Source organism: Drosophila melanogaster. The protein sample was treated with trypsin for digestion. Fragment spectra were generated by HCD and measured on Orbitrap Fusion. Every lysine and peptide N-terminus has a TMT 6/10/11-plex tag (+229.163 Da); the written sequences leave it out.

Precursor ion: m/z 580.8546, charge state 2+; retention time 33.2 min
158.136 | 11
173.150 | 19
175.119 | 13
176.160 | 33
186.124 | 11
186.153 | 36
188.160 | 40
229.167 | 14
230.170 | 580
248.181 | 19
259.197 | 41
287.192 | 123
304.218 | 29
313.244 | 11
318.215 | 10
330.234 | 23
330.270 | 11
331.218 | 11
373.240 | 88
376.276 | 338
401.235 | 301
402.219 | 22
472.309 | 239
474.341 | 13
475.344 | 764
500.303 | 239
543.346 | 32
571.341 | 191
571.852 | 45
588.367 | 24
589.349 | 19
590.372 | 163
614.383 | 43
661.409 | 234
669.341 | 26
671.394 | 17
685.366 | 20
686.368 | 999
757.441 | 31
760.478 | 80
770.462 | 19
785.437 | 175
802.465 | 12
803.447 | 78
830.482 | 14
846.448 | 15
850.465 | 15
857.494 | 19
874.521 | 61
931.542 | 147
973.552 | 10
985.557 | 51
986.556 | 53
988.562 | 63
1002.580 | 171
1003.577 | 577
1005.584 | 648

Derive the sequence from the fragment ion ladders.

The precursor m/z of 580.8546 at charge 2+ translates to a neutral mass of 1159.695 Da.

Start at 19.018 (water plus a proton) and follow the y series from the C-terminus:
y1 376.276: +357.258 = K(+229.16)
y2 475.344: +99.068 = V
y3 590.372: +115.028 = D
y4 661.409: +71.037 = A
y5 760.478: +99.069 = V
y6 874.521: +114.043 = N
From the end of the y ladder to the whole peptide (MH+): 286.18 = G with the terminal +229.16

From a start of one proton (1.007), the b ions read from the N-terminal end:
b1 287.192: +286.185 = G with the terminal +229.16
b2 401.235: +114.043 = N
b3 500.303: +99.068 = V
b4 571.341: +71.038 = A
b5 686.368: +115.027 = D
b6 785.437: +99.069 = V
Delta mass, final b ion to full peptide (MH+ minus water): 357.25 = K(+229.16)

The match is the peptide GNVADVK. Its calculated mass is 1159.697 Da.

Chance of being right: 99%
Fragment assignments: cleaved tag at 230.170, a1 at 259.197, b1 at 287.192, a2 at 373.240, y1 at 376.276, b2 at 401.235, a3 at 472.309, y2 at 475.344, b3 at 500.303, a4 at 543.346, b4 at 571.341, prec-H2O++ at 571.852, y3 at 590.372, y4 at 661.409, b5-NH3 at 669.341, b5 at 686.368, a6 at 757.441, y5 at 760.478, b6 at 785.437, y6-NH3 at 857.494, y6 at 874.521